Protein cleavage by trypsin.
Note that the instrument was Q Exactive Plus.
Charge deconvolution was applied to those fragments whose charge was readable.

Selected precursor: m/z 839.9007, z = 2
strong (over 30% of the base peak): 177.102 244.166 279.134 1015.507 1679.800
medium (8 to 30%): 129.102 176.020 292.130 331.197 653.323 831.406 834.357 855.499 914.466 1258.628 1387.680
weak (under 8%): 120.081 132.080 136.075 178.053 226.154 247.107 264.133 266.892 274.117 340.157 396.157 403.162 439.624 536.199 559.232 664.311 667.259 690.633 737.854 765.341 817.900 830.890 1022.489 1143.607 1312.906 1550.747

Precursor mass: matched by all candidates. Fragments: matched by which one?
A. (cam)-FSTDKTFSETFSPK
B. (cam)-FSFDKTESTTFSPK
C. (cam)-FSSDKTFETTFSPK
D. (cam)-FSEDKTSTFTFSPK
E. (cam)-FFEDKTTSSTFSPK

Option D, (cam)-FSEDKTSTFTFSPK. Matched b and y ion counts: 5 for A, 5 for B, 5 for C, 11 for D and 4 for E.

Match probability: 0.85
Peak annotations: {"y2": 244.17, "y3": 331.20, "y8": 914.47, "y9": 1015.51, "y10": 1143.61, "y11": 1258.63, "y12": 1387.68, "y13++": 737.85, "b2": 292.13, "b4": 536.20, "b6": 765.34, "y1-H2O": 129.10, "y2-H2O": 226.15, "b2-H2O": 274.12, "b3-H2O": 403.16, "b7-H2O": 834.36, "a1": 177.10, "a2": 264.13, "precursor-H2O++": 830.89, "immonium F": 120.08}